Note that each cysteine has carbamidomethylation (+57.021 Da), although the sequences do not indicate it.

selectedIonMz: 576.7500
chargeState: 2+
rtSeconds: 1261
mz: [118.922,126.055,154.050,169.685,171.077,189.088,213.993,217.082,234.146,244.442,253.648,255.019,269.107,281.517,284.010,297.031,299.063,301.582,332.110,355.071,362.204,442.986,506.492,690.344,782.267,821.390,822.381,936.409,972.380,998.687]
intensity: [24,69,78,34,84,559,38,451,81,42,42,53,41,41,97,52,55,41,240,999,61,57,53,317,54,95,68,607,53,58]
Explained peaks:
234.15	y2 +SK
362.20	y3 +Q
690.34	y6 +DNV
821.39	y7 +M
936.41	y8 +D
217.08	b2 +SE
332.11	b3 +D
189.09	a2
Suggested sequence: SEDMDNVQSK
How sure: 90%
Mass error: +7.8 ppm | Bond coverage: 5 of 9 | Organism: Homo sapiens

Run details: The biological source of the sample is Homo sapiens. Peptides were produced with trypsin as the protease. Fragmentation type: HCD.